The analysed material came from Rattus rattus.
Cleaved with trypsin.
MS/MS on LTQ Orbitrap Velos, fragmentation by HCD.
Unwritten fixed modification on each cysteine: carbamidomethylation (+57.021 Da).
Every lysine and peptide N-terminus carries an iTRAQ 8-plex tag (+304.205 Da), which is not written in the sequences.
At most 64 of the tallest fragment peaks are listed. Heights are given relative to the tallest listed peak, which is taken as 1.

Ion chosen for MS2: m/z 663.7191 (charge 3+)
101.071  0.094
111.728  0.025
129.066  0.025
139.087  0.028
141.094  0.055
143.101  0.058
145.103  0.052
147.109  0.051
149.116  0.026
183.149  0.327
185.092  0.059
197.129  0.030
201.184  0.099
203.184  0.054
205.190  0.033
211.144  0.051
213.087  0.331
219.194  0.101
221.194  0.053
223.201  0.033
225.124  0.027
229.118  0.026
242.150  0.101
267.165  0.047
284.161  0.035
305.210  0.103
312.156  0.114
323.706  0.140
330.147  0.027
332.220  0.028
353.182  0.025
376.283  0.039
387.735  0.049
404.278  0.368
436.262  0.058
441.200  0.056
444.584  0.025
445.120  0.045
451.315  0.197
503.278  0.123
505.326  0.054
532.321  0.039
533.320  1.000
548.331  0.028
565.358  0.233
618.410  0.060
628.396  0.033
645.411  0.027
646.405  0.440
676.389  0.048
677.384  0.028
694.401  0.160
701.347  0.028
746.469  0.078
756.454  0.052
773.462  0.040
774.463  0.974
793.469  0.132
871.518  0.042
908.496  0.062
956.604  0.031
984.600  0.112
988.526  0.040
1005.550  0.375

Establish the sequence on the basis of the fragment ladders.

The 3+ precursor at m/z 663.7191 corresponds to a neutral mass of 1988.135 Da.

y-ion series, C-terminus onward, starting at 19.018 (water plus a proton):
y1 451.315: +432.297 = K(+304.21)
y2 565.358: +114.043 = N
y3 694.401: +129.043 = E
y4 793.469: +99.068 = V
y5 908.496: +115.027 = D
y6 1005.550: +97.054 = P
Whole peptide (MH+) minus the last y ion: 983.59 = an open gap

The b series is read from the N-terminus and starts from a proton (1.007):
b1 404.278: +403.271 = V with the terminal +304.21
b2 533.320: +129.042 = E
b3 646.405: +113.085 = L/I
b4 774.463: +128.058 = Q
b5 871.518: +97.055 = P
b6 984.600: +113.082 = L/I

The peptide in the match is VEIQPLPDVENK, at 1988.140 Da by calculation. The steps do not tell L from I, so the letters chosen there are not shown by the ladders.

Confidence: almost certain
Fragment ions: 533.320 = b2, 774.463 = b4, 646.405 = b3, 1005.550 = y6, 404.278 = b1, 213.087 = int(PD), 183.149 = int(PL-CO), 565.358 = y2, 451.315 = y1, 694.401 = y3, 793.469 = y4, 503.278 = y6^2, 312.156 = int(PDV), 984.600 = b6, 305.210 = intact tag, 242.150 = int(IQ), 101.071 = imm Q, 746.469 = a4, 908.496 = y5, 618.410 = a3, 185.092 = int(PD-CO), 441.200 = int(PDVE), 505.326 = a2, 756.454 = b4-H2O, 211.144 = int(PL), 676.389 = y3-H2O, 871.518 = b5, 988.526 = y6-NH3, 376.283 = a1, 628.396 = b3-H2O, 956.604 = a6, 677.384 = y3-H2O 13C, 548.331 = y2-NH3, 229.118 = int(VE)